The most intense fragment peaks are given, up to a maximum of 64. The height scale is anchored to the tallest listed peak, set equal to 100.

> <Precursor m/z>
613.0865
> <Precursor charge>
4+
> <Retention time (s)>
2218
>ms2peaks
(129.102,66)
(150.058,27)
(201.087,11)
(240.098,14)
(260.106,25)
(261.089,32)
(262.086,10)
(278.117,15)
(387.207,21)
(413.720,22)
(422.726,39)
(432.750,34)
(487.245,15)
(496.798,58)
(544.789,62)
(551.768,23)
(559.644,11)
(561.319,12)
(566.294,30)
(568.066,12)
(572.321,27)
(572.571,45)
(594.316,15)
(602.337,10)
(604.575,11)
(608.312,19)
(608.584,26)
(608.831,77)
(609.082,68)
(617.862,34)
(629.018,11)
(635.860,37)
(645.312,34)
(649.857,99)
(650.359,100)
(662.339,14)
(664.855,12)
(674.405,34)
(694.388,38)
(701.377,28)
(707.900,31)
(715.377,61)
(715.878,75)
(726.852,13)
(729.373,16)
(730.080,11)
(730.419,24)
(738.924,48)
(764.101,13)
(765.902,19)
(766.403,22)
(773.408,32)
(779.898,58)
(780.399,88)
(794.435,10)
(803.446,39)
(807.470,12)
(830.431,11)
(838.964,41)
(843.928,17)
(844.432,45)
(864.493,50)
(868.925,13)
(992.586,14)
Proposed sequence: C[Carbamidomethyl]TVRGAKAEEILEKGLKVREY
Estimated confidence: very high, 99%
PTMs: carbamidomethylation on C1
Calculated mass: 2448.3159 Da
Error: +0.4 ppm
Cleavages seen: 13 of 20
From protein: Large ribosomal subunit protein uL5 (RPL11, P62913)
Residues: 72-92
Protein's organism: Homo sapiens
Precursor neutral mass: 2448.317 Da
Annotated peaks:
m/z 201.09: internal AE
m/z 262.09: b2
m/z 387.21: b7(2+)
m/z 413.72: b8-H2O(2+)
m/z 422.73: b8(2+)
m/z 432.75: y7(2+)
m/z 487.25: b9(2+)
m/z 496.80: y8(2+)
m/z 551.77: b10(2+)
m/z 559.64: y14(3+)
m/z 561.32: y9(2+)
m/z 566.29: y4
m/z 608.31: b11(2+)
m/z 608.58: precursor-H2O(4+)
m/z 608.83: precursor-NH3(4+)
m/z 609.08: precursor-NH3(4+) iso1
m/z 617.86: y10(2+)
m/z 645.31: b6
m/z 664.86: b12(2+)
m/z 674.41: y11(2+)
m/z 694.39: y5
m/z 729.37: b13(2+)
m/z 730.08: y19(3+)
m/z 730.42: y19(3+) iso1
m/z 738.92: y12(2+)
m/z 773.41: b7
m/z 794.44: y13-H2O(2+)
m/z 803.45: y13(2+)
m/z 807.47: y6
m/z 838.96: y14(2+)
m/z 864.49: y7
m/z 992.59: y8

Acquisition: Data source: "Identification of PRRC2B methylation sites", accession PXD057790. Organism: Homo sapiens. Cleavage enzyme: chymotrypsin. The measurements used Q Exactive as the mass spectrometer and HCD for fragmentation.